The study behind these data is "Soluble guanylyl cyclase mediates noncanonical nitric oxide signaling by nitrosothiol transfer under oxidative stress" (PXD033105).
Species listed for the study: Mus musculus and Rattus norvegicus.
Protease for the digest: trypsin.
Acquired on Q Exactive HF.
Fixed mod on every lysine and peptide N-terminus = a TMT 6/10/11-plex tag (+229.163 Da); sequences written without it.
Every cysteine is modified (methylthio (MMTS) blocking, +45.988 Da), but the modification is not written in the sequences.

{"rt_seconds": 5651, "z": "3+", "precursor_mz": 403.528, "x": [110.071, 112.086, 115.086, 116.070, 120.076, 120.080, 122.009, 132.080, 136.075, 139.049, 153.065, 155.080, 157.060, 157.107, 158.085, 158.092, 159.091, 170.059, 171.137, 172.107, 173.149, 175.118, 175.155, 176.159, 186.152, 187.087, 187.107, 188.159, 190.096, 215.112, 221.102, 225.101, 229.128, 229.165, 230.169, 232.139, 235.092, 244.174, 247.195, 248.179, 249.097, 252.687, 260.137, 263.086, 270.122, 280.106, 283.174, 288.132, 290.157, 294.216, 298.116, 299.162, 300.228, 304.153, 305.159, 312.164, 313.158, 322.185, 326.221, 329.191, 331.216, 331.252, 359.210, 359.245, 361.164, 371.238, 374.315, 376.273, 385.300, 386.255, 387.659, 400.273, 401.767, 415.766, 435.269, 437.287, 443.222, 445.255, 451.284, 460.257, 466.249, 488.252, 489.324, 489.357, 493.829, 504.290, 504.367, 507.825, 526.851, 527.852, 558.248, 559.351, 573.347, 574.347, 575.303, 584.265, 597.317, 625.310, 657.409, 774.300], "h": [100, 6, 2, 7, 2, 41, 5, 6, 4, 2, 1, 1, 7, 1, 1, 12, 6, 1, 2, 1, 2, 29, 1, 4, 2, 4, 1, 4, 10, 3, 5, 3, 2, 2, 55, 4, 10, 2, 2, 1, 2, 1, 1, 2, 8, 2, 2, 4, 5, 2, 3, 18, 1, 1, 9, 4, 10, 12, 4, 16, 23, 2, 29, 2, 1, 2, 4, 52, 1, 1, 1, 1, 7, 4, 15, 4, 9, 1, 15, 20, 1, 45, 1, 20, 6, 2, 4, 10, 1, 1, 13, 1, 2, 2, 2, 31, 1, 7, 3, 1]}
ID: EEHCIFR (confidence 50%); else EEHCLFR (confidence 50%)
Ions assigned, taking the likeliest candidate: 110.071 Imm-H; 112.086 Imm-R-NH3; 120.080 Imm-F; 157.107 y1-H2O; 158.092 y1-NH3; 175.118 y1; 230.169 tag ion; 235.092 internal CI-CO; 263.086 internal CI; 304.153 b3-H2O 2+; 305.159 y2-NH3; 313.158 b3 2+; 322.185 y2; 331.216 a1; 359.210 b1; 361.164 y5 2+; 387.659 b4 2+; 435.269 y3; 460.257 a2; 488.252 b2; 584.265 y4; 597.317 a3; 625.310 b3; 774.300 b4